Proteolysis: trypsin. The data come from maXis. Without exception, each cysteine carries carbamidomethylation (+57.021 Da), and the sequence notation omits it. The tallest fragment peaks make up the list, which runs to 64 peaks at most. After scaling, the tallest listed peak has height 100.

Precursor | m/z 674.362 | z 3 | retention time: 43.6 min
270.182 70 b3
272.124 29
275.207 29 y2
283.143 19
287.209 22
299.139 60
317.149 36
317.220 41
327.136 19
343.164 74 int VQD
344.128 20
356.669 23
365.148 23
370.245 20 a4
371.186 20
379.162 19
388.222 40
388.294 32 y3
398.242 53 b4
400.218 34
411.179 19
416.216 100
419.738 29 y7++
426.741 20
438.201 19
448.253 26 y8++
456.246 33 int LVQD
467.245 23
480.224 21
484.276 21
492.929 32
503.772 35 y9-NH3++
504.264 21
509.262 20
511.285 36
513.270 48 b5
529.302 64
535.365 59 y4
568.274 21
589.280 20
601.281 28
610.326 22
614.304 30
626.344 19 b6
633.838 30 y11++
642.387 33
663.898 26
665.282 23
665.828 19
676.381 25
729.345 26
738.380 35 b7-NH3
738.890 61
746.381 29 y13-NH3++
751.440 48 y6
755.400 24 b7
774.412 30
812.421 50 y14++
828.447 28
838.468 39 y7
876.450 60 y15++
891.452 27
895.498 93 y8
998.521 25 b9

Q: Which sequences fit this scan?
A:
#1 GLVQDLEKDQGSSEFLKK | 0.99

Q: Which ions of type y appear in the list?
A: y2, y3, y4, y6, y7, y8, y11, y14 and y15.

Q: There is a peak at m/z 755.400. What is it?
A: Peak m/z 755.400 -> b7: the first 7 residues (GLVQDLE), charge 1+.